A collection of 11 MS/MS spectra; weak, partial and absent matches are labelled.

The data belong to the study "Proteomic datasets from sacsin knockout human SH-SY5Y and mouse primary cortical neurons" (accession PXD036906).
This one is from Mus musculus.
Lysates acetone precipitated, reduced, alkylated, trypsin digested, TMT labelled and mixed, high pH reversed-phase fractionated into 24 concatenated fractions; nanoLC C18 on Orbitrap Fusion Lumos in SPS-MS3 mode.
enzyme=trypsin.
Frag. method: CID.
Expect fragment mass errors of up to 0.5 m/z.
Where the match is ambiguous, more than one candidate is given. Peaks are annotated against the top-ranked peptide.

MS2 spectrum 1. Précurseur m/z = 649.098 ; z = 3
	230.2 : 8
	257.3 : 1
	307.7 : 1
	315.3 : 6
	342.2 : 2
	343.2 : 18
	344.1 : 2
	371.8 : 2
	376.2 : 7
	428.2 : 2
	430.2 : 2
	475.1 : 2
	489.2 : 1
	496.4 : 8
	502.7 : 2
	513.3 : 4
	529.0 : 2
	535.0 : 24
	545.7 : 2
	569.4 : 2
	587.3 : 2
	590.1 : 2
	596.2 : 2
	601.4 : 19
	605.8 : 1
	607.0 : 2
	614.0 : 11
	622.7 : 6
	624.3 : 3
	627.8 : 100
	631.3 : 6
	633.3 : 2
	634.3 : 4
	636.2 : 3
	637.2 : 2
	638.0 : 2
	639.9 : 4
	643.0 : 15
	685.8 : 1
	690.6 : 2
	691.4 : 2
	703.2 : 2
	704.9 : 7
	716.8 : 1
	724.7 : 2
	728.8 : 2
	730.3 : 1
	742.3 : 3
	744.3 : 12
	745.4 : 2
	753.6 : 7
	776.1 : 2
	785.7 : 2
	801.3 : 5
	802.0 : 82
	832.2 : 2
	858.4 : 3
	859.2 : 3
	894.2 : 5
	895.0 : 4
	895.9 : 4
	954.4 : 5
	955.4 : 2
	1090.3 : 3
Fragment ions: y1 376.2, y5 744.3, y7 954.4, y9++ 704.9, y10++ 753.6, y11++ 802.0, y11+++ 535.0, b1 343.2, b4 634.3, b5++ 496.4, b7++ 601.4, b10++ 728.8, precursor-H2O+++ 643.0, y5 13C 745.4, y7 13C 955.4
Shortlist:
* [TMT6plex]-LPPPK[TMT6plex]PLPGTLK[TMT6plex], strong
Modified residues: a TMT 6/10/11-plex tag on the N-terminus, a TMT 6/10/11-plex tag on K5 and a TMT 6/10/11-plex tag on K12
Theoretical neutral mass: 1944.2744 Da
Share of listed intensity explained: 48%
Bonds covered: 8 of 11
Protein: Disintegrin and metalloproteinase domain-containing protein 10 (Adam10, O35598)
Measured neutral mass: 1944.272 Da

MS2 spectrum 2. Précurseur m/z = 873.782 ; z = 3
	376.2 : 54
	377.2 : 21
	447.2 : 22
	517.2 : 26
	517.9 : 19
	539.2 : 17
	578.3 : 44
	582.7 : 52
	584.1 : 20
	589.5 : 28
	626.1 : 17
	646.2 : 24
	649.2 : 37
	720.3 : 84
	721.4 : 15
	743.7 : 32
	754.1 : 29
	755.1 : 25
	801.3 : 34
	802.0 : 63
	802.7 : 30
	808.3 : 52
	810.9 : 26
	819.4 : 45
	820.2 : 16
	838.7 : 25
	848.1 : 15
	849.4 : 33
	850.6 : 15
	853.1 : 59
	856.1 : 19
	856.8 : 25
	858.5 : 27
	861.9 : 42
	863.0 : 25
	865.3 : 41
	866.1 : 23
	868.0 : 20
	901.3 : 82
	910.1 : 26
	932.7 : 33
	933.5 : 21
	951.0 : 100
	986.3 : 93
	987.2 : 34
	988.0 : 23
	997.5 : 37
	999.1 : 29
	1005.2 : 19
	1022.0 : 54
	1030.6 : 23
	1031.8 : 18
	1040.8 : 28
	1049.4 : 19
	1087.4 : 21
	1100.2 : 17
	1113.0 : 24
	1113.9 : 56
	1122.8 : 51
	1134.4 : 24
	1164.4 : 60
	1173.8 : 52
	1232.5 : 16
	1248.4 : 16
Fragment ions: none made
Shortlist: unidentified
Measured neutral mass: 2618.324 Da

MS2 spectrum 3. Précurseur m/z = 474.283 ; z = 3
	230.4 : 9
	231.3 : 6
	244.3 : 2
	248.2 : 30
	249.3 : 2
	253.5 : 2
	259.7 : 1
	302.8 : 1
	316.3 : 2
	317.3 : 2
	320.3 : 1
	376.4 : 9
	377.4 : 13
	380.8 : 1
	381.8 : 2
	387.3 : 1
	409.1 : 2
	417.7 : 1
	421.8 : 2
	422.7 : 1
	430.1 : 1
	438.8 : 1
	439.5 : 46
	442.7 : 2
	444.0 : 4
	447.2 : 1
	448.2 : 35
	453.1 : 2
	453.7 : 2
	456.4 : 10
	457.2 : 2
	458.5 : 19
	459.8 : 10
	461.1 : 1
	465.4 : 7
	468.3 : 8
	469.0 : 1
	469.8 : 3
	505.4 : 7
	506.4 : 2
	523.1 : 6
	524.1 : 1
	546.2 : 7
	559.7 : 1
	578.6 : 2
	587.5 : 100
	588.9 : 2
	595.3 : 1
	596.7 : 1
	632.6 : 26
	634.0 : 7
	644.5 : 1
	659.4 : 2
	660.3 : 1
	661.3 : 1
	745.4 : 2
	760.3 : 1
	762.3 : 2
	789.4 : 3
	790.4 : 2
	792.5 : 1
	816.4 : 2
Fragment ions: y1 376.4, y2 505.4, y4++ 381.8, b5 659.4, precursor-H2O+++ 468.3, y2 13C 506.4, b5 13C 660.3
Shortlist:
* [TMT6plex]-AVGMATREK[TMT6plex], moderate
Measured neutral mass: 1419.827 Da

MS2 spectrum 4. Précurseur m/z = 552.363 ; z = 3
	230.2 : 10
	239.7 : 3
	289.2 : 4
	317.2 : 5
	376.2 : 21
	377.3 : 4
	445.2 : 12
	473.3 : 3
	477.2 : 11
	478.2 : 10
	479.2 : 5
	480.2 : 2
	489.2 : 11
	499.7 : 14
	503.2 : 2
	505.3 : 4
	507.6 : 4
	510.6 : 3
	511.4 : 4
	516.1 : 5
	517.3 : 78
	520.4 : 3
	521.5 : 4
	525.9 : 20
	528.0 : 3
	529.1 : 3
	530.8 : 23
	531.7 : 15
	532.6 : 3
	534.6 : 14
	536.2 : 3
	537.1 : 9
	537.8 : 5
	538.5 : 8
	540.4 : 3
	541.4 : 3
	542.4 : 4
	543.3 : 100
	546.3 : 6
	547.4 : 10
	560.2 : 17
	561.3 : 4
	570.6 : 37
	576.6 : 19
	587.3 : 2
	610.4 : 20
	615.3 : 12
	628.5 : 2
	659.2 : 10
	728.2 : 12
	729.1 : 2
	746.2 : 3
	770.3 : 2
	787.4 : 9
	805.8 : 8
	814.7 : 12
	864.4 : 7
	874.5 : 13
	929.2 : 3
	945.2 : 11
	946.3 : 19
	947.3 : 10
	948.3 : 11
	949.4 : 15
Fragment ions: none made
Shortlist: unassigned
Measured neutral mass: 1654.067 Da

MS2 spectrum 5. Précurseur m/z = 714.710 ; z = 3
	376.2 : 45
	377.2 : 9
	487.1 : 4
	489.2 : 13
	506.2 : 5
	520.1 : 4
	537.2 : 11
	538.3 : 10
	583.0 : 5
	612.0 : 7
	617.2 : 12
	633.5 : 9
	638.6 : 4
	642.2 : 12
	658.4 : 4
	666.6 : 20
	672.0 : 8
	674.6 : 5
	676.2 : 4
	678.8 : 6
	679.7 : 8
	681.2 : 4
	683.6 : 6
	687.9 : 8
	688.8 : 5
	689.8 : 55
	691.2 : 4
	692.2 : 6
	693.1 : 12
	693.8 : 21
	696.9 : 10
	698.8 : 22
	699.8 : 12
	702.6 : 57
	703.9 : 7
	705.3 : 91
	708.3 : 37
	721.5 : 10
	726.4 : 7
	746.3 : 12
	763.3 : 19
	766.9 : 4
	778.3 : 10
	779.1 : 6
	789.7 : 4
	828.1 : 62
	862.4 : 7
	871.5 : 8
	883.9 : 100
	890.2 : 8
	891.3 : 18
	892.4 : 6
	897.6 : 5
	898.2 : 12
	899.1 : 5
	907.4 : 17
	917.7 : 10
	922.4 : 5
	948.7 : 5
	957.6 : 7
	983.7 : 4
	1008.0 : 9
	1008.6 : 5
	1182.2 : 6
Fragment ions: y1 376.2, y2 489.2, y3 617.2, y4 746.3, y7++ 537.2, y10++ 726.4, b4 691.2, b9++ 642.2, b10++ 698.8, b11++ 763.3, b13++ 883.9, b10-H2O++ 689.8, y1 13C 377.2
Shortlist:
* [TMT6plex]-EGC[Carbamidomethyl]DQYSLTIEQLK[TMT6plex], strong
Modified residues: a TMT 6/10/11-plex tag on the N-terminus, carbamidomethylation on C3 and a TMT 6/10/11-plex tag on K14
Theoretical neutral mass: 2141.1080 Da
Share of listed intensity explained: 34%
Bonds covered: 7 of 13
Protein: Palmitoyltransferase ZDHHC6 (Zdhhc6, Q9CPV7)
Measured neutral mass: 2141.108 Da

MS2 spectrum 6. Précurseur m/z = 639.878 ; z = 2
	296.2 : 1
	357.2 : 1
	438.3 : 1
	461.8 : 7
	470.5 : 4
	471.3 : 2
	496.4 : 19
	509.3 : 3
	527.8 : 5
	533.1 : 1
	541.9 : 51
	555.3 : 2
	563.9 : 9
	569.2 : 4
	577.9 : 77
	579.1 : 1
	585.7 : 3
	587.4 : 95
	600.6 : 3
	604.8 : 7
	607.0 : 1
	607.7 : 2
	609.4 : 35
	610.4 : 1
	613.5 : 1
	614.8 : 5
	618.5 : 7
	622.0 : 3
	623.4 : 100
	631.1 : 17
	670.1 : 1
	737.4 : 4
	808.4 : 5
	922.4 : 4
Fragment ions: none made
Shortlist: unassigned
Measured neutral mass: 1277.741 Da

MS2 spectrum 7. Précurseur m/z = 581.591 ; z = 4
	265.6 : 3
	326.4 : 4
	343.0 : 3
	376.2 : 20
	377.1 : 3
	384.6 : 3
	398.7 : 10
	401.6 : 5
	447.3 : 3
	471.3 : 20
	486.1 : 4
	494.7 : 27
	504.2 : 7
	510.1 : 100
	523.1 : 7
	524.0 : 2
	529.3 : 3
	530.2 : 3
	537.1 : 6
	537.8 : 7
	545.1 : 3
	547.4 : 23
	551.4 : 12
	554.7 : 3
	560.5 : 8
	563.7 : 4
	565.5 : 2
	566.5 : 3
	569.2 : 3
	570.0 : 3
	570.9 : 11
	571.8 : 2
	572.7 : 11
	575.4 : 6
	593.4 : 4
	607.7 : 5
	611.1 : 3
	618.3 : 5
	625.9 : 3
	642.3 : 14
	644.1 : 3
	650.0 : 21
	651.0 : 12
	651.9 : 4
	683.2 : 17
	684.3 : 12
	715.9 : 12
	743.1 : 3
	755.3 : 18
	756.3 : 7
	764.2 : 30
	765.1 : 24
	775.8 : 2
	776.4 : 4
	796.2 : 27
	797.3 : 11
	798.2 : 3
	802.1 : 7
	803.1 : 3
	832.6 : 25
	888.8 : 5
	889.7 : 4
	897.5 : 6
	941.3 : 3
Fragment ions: none made
Shortlist: unidentified
Measured neutral mass: 2322.335 Da

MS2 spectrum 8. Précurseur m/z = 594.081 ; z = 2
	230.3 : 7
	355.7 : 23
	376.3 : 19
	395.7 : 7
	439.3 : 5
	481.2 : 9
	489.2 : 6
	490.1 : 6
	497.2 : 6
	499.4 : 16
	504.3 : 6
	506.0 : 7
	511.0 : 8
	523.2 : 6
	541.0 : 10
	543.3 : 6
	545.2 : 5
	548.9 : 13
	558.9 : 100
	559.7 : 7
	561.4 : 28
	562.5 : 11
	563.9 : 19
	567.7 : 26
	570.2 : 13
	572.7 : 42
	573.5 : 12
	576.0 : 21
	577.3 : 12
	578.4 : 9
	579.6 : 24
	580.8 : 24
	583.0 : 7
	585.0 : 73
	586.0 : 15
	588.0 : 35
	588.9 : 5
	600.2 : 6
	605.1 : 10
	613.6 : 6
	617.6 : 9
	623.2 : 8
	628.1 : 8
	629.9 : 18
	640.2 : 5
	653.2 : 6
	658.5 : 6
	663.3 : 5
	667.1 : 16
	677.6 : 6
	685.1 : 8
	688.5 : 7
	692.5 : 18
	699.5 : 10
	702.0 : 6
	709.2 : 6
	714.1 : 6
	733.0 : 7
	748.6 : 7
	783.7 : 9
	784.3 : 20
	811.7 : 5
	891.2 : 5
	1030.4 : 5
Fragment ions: none made
Shortlist: unidentified
Measured neutral mass: 1186.147 Da

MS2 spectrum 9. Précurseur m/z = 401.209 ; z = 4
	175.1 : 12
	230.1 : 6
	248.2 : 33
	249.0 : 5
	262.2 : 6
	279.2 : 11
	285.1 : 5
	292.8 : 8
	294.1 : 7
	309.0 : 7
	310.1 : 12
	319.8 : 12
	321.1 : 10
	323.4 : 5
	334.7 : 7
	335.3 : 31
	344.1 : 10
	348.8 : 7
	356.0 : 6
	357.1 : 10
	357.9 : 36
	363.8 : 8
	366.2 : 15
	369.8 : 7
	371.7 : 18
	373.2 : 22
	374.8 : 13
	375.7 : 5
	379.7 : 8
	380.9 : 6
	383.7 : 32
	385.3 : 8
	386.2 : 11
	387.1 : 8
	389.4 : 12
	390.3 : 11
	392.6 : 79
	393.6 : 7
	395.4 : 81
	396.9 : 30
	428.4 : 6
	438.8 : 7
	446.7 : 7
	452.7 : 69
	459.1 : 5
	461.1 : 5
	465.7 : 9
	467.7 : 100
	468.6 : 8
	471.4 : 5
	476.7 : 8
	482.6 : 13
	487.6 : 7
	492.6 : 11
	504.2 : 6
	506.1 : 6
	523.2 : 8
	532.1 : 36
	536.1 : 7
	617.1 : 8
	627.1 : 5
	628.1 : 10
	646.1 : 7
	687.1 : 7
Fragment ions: none made
Shortlist: none found
Measured neutral mass: 1600.807 Da

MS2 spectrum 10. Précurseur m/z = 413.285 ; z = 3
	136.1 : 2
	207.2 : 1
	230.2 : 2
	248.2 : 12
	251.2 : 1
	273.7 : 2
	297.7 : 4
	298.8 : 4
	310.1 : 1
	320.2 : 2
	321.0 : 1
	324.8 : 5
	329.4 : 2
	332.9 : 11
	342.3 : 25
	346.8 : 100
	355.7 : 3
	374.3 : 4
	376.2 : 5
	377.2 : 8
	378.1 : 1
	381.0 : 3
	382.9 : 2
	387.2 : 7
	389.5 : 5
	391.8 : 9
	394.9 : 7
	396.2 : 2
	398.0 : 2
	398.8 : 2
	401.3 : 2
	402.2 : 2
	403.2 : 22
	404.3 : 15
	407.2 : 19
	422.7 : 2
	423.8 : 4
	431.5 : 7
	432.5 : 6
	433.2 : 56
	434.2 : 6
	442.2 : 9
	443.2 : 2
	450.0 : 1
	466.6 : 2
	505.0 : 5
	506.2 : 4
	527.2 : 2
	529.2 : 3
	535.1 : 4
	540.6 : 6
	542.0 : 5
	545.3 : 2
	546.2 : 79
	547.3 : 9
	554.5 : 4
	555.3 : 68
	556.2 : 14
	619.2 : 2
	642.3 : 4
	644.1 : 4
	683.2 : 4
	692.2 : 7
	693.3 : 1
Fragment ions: y1 376.2, y2 433.2, y3 546.2, y5++ 398.8, b2 442.2, b4++ 346.8, b5++ 403.2, precursor-H2O+++ 407.2, y2 13C 434.2, b2 13C 443.2, y3 13C 547.3
Shortlist:
* [TMT6plex]-VLHLLGK[TMT6plex], weak
* [TMT6plex]-VLLHLGK[TMT6plex], very weak
Measured neutral mass: 1236.833 Da

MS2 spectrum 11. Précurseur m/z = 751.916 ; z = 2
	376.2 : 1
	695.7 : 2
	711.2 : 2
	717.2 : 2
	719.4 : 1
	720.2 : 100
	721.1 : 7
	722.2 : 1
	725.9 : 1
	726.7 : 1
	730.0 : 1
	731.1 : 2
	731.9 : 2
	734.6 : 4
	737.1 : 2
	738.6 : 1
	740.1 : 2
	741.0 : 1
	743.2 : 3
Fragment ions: none made
Shortlist: unknown
Measured neutral mass: 1501.817 Da